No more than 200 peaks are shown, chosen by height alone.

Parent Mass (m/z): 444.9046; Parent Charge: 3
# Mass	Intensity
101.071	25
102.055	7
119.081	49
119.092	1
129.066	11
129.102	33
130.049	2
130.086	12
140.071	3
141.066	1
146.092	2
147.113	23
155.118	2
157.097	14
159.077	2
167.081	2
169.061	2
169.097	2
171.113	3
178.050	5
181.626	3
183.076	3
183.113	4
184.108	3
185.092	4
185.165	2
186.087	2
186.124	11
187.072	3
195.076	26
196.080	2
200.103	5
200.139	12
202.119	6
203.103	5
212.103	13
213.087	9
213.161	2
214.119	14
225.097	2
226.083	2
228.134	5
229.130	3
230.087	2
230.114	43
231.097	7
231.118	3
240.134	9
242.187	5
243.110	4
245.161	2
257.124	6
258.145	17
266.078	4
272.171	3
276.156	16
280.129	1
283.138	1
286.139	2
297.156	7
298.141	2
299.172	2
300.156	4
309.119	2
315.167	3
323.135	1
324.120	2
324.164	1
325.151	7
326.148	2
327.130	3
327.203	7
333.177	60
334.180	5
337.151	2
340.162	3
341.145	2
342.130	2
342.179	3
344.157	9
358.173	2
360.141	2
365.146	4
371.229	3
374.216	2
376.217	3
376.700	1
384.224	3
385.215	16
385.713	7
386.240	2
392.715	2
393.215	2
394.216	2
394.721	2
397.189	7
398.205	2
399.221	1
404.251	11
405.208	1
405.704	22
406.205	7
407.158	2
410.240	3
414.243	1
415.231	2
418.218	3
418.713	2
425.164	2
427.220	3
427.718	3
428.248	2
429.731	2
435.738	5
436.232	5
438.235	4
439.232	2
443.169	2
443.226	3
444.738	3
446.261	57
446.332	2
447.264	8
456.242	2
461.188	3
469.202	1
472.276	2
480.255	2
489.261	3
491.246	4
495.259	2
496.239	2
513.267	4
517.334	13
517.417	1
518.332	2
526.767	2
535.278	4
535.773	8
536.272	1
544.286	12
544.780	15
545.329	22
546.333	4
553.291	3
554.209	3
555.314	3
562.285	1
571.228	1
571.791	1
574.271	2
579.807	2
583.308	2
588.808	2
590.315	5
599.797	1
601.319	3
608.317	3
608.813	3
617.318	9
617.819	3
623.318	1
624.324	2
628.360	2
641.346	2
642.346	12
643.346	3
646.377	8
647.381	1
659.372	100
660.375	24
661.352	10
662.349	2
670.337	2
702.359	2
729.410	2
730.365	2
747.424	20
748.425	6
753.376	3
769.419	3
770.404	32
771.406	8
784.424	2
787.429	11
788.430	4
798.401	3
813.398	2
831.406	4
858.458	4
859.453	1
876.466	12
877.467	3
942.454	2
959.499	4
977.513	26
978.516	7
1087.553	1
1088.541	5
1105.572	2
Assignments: 147.113 y1 +K, 276.156 y2 +E, 404.251 y3 +K, 517.334 y4 +L, 646.377 y5 +E, 747.424 y6 +T, 374.216 y6++, 876.466 y7 +E, 977.513 y8 +T, 489.261 y8++, 1105.572 y9 +Q, 553.291 y9++, 588.808 y10++ +A, 617.318 y11++ +G, 157.097 b2 +VG, 228.134 b3 +A, 130.086 y1-NH3, 258.145 y2-H2O, 386.240 y3-H2O, 628.360 y5-H2O, 729.410 y6-H2O, 858.458 y7-H2O, 429.731 y7-H2O++, 959.499 y8-H2O, 480.255 y8-H2O++, 1087.553 y9-H2O, 1088.541 y9-NH3, 544.286 y9-H2O++, 544.780 y9-NH3++, 579.807 y10-H2O++, 608.317 y11-H2O++, 129.102 a2, 200.139 a3, 439.232 parent-NH3+++, 257.124 GAQ internal, 342.130 ETE-H2O internal, 358.173 GAQT internal, 360.141 ETE internal, 371.229 ELK internal, 461.188 TETE internal, 472.276 TELK internal, 101.071 immonium Q, 102.055 immonium E, 518.332 y4 iso1, 617.819 y11++ iso1, 647.381 y5 iso1, 748.425 y6 iso1, 859.453 y7-H2O iso1, 877.467 y7 iso1, 978.516 y8 iso1
Putative peptide: VGAQTETELKEK (prob. 0.99)
Calculated monoisotopic mass: 1331.6933 Da | Explained intensity: 28% | Cleavages seen: 11 of 11 | Measured neutral mass: 1331.692 Da | Stretches of unproven order: none

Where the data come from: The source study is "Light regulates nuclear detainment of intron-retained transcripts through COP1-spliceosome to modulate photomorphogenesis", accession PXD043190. The sample analysed here came from Arabidopsis thaliana. Recorded for this sample: genotype: DCS1 overexpression (YFP tag); treatment: immunoprecipitation bait DCS1 (YFP tag). The enzyme used for digestion was trypsin. Fragmentation by HCD; spectra measured on Orbitrap Fusion.